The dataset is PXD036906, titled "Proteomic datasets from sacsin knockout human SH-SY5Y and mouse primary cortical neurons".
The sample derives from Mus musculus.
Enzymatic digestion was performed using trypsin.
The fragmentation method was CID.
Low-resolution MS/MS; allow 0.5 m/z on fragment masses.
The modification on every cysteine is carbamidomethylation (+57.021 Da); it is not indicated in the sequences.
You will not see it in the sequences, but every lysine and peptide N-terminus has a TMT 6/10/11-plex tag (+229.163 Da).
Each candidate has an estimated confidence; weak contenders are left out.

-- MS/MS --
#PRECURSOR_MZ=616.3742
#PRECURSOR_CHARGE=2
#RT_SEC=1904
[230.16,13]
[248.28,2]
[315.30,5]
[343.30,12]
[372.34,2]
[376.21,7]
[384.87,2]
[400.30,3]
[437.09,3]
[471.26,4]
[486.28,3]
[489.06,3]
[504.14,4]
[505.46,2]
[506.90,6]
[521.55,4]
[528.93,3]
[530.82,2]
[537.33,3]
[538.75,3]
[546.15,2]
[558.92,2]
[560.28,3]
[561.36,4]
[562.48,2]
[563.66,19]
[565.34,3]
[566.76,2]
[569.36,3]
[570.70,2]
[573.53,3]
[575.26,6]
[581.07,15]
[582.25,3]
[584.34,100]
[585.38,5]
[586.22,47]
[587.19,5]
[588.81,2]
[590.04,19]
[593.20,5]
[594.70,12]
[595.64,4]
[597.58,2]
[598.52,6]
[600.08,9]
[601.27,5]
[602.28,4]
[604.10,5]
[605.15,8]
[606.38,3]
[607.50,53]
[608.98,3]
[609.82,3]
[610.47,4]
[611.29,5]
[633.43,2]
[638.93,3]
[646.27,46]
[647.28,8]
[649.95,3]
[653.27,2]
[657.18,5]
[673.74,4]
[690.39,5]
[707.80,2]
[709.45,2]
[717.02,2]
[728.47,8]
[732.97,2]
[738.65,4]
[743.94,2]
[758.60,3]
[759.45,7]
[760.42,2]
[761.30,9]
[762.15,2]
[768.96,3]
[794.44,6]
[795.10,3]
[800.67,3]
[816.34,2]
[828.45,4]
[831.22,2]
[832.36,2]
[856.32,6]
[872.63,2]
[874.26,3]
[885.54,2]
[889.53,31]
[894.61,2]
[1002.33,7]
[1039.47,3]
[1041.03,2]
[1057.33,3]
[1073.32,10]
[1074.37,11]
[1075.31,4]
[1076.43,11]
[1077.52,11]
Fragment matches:
y1: 376.21
y2: 504.14
y3: 575.26
y4: 646.27
y5: 761.30
y7: 889.53
b1: 343.30
b2: 400.30
b3: 471.26
b4: 586.22
b5: 657.18
b6: 728.47
b7: 856.32
y2-H2O: 486.28
a1: 315.30
precursor-H2O 2+: 607.50
b4 isotope: 587.19
y4 isotope: 647.28
y5 isotope: 762.15
Sequence: IGADAAQK
Assignment confidence: 99%
Modifications: only the fixed ones
Molecular formula: C48[13C]8H96N12[15N]2O16
Precursor mass error: +0.1 ppm
Matched intensity: 37%
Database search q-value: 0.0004
From protein: Mediator of RNA polymerase II transcription subunit 8 (Med8, Q9D7W5)
Species: Mus musculus
Measured neutral mass: 1230.734 Da